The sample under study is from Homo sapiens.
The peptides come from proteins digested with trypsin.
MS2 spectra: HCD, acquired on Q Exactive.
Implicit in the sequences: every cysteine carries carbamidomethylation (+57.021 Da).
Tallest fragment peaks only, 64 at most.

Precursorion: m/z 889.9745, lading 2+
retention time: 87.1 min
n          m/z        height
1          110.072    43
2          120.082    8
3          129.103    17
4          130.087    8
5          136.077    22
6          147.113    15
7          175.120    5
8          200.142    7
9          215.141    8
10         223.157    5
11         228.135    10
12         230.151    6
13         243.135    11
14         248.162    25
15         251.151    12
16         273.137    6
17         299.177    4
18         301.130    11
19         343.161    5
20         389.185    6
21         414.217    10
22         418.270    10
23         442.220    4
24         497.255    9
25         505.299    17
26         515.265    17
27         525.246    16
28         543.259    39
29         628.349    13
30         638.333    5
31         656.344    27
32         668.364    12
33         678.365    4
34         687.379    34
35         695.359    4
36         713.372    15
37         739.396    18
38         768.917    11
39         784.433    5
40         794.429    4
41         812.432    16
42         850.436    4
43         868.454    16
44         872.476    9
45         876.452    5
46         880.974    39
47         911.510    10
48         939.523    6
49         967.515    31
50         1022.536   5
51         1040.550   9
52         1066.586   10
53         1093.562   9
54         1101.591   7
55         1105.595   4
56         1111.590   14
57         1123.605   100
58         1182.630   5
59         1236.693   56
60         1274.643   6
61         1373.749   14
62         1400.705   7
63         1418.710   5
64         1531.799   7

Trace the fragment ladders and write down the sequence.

The 2+ precursor ion, m/z 889.9745, has neutral mass 1777.934 Da.

In the y series, reading runs from the C-terminus and begins at water plus a proton (19.018):
y1 147.113: +128.095 = K
y2 248.162: +101.049 = T
y4 418.270: +170.108 = perhaps A + V, or G + L/I (order unknown)
y5 505.299: +87.029 = S
y6 668.364: +163.065 = Y
y7 739.396: +71.032 = A
y8 868.454: +129.058 = E
y9 967.515: +99.061 = V
y10 1066.586: +99.071 = V
y11 1123.605: +57.019 = G
y12 1236.693: +113.088 = L/I
y13 1373.749: +137.056 = H
From: last y ion; to: whole peptide (MH+); difference: 405.19 = a gap (residues unknown)

We read the b series from the N-terminus, starting from a proton (1.007):
b2 243.135: +242.128 = perhaps E + L/I, or K + N (order unknown)
b4 543.259: +300.124 = perhaps H + Y, or N + W (order unknown)
b5 656.344: +113.085 = L/I
b6 713.372: +57.028 = G
b7 812.432: +99.060 = V
b8 911.510: +99.078 = V
b9 1040.550: +129.040 = E
b10 1111.590: +71.040 = A
b11 1274.643: +163.053 = Y
b13 1418.710: +144.067 = perhaps G + S (order unknown)
b14 1531.799: +113.089 = L/I
From the last b ion to the whole peptide (MH+, less water): 229.13 = perhaps K + T (order unknown)

From b 243.135, y 1373.749 and the neutral mass: 163.07 = Y
From b 1418.710, y 418.270 and the neutral mass: 57.03 = G

Reading, N- to C-terminus: [242.128 Da]YHLGVVEAYSGLTK (unresolved stretches are given as masses). Each L may be isoleucine.

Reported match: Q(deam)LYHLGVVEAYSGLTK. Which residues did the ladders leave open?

The gap of 242.128 is Q(deam)L, calculated 242.127.
Peptide mass: 1777.925 Da (calculated).

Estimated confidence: very high
Peak labels: 147.11 [y1], 248.16 [y2], 418.27 [y4], 505.30 [y5], 668.36 [y6], 739.40 [y7], 868.45 [y8], 967.52 [y9], 1066.59 [y10], 1123.61 [y11], 1236.69 [y12], 1373.75 [y13], 687.38 [y13++], 768.92 [y14++], 243.14 [b2], 543.26 [b4], 656.34 [b5], 713.37 [b6], 812.43 [b7], 911.51 [b8], 1040.55 [b9], 1111.59 [b10], 1274.64 [b11], 1418.71 [b13], 1531.80 [b14], 129.10 [y1-H2O], 130.09 [y1-NH3], 230.15 [y2-H2O], 850.44 [y8-H2O], 1105.60 [y11-H2O], 678.37 [y13-H2O++], 525.25 [b4-H2O], 638.33 [b5-H2O], 695.36 [b6-H2O], 794.43 [b7-H2O], 1022.54 [b9-H2O], 1093.56 [b10-H2O], 1400.71 [b13-H2O], 215.14 [a2], 515.27 [a4], 628.35 [a5], 880.97 [parent-H2O++], 223.16 [int. HL-CO], 251.15 [int. HL], 273.14 [int. YH-CO], 301.13 [int. YH], 414.22 [int. LYH], 110.07 [imm H], 136.08 [imm Y]